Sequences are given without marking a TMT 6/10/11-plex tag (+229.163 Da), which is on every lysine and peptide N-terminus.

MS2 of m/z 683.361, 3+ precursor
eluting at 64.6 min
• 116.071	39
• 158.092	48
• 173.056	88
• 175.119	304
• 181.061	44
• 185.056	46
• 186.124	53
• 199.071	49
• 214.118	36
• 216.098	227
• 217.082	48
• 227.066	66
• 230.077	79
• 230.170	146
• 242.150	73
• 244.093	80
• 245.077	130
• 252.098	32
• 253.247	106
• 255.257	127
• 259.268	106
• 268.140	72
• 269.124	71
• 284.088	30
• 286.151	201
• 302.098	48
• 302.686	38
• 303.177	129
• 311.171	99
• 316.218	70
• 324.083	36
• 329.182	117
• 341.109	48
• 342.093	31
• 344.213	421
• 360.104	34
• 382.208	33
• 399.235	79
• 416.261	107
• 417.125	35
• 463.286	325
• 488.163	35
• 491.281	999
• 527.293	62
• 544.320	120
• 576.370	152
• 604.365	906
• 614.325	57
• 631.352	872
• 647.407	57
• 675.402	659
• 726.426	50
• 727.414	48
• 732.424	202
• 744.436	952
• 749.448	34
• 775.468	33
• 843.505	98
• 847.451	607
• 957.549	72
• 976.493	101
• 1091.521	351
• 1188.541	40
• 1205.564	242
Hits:
#1 NFLAGDEDNVISQIQR (99%)
Modifications: only the fixed ones; Explained intensity: 91%; Bond coverage: 15 of 15; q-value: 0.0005; Order not shown by the fragments: none
Labelled peaks: y1-NH3 = 158.092 | GD internal = 173.056 | y1 = 175.119 | NV-CO internal = 186.124 | NV internal = 214.118 | SQ internal = 216.098 | DE-CO internal = 217.082 | DE-H2O internal = 227.066 | DN internal = 230.077 | cleaved tag = 230.170 | QI internal = 242.150 | AGD internal = 244.093 | DE internal = 245.077 | GDE-H2O internal = 284.088 | y2-NH3 = 286.151 | GDE internal = 302.098 | y2 = 303.177 | ISQ-H2O internal = 311.171 | a1 = 316.218 | ISQ internal = 329.182 | DED-H2O internal = 342.093 | b1 = 344.213 | DED internal = 360.104 | y3-NH3 = 399.235 | y3 = 416.261 | GDED internal = 417.125 | a2 = 463.286 | b2 = 491.281 | y4-NH3 = 527.293 | y4 = 544.320 | a3 = 576.370 | b3 = 604.365 | y5-NH3 = 614.325 | y5 = 631.352 | a4 = 647.407 | b4 = 675.402 | y6-H2O = 726.426 | y6-NH3 = 727.414 | b5 = 732.424 | y6 = 744.436 | y7 = 843.505 | b6 = 847.451 | y8 = 957.549 | b7 = 976.493 | b8 = 1091.521 | b9-NH3 = 1188.541 | b9 = 1205.564

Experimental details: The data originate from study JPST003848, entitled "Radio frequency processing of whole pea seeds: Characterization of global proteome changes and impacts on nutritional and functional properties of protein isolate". Organism: Lathyrus oleraceus subsp. oleraceus. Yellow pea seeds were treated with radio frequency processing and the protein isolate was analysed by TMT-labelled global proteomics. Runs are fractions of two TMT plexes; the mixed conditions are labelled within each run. Conditions of this sample: material: seed protein isolate. Proteins were proteolysed with trypsin. Instrument for these spectra: Q Exactive.